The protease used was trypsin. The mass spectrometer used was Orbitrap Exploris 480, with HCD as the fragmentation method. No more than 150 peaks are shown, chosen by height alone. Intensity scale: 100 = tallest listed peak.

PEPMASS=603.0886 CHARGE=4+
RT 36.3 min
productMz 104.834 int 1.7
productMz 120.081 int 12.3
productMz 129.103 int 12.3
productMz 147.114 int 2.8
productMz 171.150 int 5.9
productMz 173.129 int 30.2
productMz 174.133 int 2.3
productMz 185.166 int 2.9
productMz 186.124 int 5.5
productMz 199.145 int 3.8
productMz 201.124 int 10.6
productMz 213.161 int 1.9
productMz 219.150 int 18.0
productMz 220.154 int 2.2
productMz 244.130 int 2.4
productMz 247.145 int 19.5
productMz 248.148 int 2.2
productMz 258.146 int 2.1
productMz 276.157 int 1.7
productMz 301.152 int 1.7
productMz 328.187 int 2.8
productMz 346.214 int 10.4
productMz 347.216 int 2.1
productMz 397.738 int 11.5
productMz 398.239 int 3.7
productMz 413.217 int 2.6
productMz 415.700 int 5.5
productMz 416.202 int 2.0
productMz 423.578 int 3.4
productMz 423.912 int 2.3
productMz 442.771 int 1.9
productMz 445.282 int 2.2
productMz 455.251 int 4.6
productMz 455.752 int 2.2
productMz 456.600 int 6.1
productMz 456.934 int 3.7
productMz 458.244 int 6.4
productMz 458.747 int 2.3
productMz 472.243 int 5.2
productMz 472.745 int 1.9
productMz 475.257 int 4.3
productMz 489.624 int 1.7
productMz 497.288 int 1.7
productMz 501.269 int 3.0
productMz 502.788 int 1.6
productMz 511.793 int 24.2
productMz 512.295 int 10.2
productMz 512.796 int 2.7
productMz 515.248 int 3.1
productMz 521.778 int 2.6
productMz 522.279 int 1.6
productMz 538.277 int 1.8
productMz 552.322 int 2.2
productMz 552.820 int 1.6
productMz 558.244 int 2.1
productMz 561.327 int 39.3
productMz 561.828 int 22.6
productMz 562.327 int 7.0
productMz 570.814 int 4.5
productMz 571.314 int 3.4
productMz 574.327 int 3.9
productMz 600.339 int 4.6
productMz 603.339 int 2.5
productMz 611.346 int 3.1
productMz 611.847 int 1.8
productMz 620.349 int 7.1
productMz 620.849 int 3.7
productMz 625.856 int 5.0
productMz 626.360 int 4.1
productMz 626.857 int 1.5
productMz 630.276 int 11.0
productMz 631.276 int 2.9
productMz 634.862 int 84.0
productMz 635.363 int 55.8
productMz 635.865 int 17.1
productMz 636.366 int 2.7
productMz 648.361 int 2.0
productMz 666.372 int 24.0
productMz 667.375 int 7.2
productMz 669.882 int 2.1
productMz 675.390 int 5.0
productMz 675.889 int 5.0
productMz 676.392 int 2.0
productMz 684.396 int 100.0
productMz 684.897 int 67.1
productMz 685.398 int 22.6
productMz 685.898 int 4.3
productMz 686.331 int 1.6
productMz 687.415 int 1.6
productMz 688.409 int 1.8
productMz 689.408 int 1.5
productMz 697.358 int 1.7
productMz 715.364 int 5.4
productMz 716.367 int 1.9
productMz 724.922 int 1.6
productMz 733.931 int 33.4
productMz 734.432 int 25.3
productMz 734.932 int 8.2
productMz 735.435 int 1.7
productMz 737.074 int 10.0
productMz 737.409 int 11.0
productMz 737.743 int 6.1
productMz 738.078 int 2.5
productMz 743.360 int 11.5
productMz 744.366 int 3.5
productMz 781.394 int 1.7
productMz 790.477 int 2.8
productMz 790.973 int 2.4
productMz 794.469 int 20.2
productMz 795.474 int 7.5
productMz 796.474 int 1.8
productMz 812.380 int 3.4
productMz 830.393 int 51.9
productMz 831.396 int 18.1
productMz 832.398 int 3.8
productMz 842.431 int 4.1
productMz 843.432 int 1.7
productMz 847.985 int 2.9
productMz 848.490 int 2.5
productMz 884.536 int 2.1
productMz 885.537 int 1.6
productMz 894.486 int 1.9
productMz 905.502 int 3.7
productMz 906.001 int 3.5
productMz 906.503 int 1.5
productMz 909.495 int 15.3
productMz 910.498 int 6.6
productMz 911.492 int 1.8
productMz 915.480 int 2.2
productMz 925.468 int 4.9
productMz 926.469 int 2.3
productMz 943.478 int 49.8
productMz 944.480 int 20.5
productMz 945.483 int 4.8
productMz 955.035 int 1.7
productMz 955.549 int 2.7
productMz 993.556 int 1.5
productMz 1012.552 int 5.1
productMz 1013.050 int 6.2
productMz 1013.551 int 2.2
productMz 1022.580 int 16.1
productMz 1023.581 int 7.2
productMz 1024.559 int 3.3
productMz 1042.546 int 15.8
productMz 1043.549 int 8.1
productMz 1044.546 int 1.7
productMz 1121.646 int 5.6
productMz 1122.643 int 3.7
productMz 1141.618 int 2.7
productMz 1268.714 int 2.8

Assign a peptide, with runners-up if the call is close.
SLGKDVDDLVVFVLDKPRHEK
Assignment confidence: 0.99

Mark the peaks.
y1+ at 147.114, y2+ at 276.157, y3+ at 413.217, y5+ at 666.372, y6+ at 794.469, y6++ at 397.738, y7+ at 909.495, y7++ at 455.251, y8+ at 1022.580, y8++ at 511.793, y9+ at 1121.646, y9++ at 561.327, y10+ at 1268.714, y10++ at 634.862, y10+++ at 423.578, y11++ at 684.396, y11+++ at 456.600, y12++ at 733.931, y12+++ at 489.624, y13++ at 790.477, y14++ at 847.985, y15++ at 905.502, y16++ at 955.035, y17++ at 1012.552, y19+++ at 737.074, b2+ at 201.124, b3+ at 258.146, b5+ at 501.269, b6+ at 600.339, b7+ at 715.364, b8+ at 830.393, b8++ at 415.700, b9+ at 943.478, b9++ at 472.243, b10+ at 1042.546, b10++ at 521.778, b11+ at 1141.618, y1-H2O+ at 129.103, y5-H2O+ at 648.361, y8-H2O++ at 502.788, y9-H2O++ at 552.322, y10-H2O++ at 625.856, y11-H2O++ at 675.390, y12-H2O++ at 724.922, b7-H2O+ at 697.358, b8-H2O+ at 812.380, b9-H2O+ at 925.468, a2+ at 173.129, a9+ at 915.480, VV-CO internal at 171.150, LV-CO internal at 185.166, GK internal at 186.124, VV internal at 199.145, LV internal at 213.161, VF-CO internal at 219.150, KD internal at 244.130, VF internal at 247.145, GKD internal at 301.152, DLV internal at 328.187, VVF internal at 346.214, VVFV internal at 445.282, FVLD internal at 475.257, DKPR internal at 497.288, imm. F at 120.081, a2+ M+1 at 174.133, VF-CO internal M+1 at 220.154, VF internal M+1 at 248.148, VVF internal M+1 at 347.216, y6++ M+1 at 398.239, b8++ M+1 at 416.202, y10+++ M+1 at 423.912, y7++ M+1 at 455.752, y11+++ M+1 at 456.934, b9++ M+1 at 472.745, y8++ M+1 at 512.295, y8++ M+2 at 512.796, b10++ M+1 at 522.279, y9-H2O++ M+1 at 552.820, y9++ M+1 at 561.828, y9++ M+2 at 562.327, y10-H2O++ M+1 at 626.360, y10-H2O++ M+2 at 626.857, y10++ M+1 at 635.363, y10++ M+2 at 635.865, y10++ M+3 at 636.366, y5+ M+1 at 667.375, y11-H2O++ M+1 at 675.889, y11-H2O++ M+2 at 676.392, y11++ M+1 at 684.897, y11++ M+2 at 685.398, y11++ M+3 at 685.898, b7+ M+1 at 716.367, y12++ M+1 at 734.432, y12++ M+2 at 734.932, y12++ M+3 at 735.435, y19+++ M+1 at 737.409, y19+++ M+2 at 737.743, y19+++ M+3 at 738.078, y13++ M+1 at 790.973, y6+ M+1 at 795.474, y6+ M+2 at 796.474, b8+ M+1 at 831.396, b8+ M+2 at 832.398, y14++ M+1 at 848.490, y15++ M+1 at 906.001, y15++ M+2 at 906.503, y7+ M+1 at 910.498, b9-H2O+ M+1 at 926.469, b9+ M+1 at 944.480, b9+ M+2 at 945.483, y17++ M+1 at 1013.050, y17++ M+2 at 1013.551, y8+ M+1 at 1023.581, b10+ M+1 at 1043.549, b10+ M+2 at 1044.546, y9+ M+1 at 1122.643

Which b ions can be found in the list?
b2, b3, b5, b6, b7, b8, b9, b10 and b11.

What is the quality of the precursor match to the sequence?
m/z (calc) = 603.0839; error = +7.8 ppm.